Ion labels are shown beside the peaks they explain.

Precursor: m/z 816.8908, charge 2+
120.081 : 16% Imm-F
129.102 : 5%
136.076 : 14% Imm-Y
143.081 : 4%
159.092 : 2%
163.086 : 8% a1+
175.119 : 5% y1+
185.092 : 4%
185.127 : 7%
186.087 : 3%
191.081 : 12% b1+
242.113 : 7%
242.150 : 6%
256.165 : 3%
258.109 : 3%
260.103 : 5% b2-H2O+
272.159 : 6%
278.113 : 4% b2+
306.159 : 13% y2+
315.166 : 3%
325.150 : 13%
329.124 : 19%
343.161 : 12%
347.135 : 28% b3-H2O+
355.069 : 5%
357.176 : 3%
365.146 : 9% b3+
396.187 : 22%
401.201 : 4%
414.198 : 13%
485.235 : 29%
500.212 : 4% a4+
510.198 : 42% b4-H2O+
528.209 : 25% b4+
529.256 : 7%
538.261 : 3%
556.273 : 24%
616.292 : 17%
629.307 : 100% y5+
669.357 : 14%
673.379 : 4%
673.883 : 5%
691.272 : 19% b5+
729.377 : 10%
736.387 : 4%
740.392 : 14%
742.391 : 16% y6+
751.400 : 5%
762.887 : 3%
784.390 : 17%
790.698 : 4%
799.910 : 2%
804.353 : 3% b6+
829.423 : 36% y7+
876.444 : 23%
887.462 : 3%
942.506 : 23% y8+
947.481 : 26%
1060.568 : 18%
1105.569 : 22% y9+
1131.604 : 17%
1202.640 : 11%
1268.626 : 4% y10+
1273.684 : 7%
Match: [Carbamyl]-FSSYYLSLPPEMR - 99%
Mods: carbamylation on the N-terminus; Error: +1.0 ppm; Organism: Homo sapiens; Observed mass: 1631.767 Da

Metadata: Sample: Homo sapiens. Sample conditions: material: cells; strain: 143B.TK- and its rho0 derivative (mixed); method: SILAC labelling, Q Exactive; silac mix: rho0 cells versus parental 143B.TK- cells. Enzymatic digestion was performed using trypsin. Fragmented using HCD.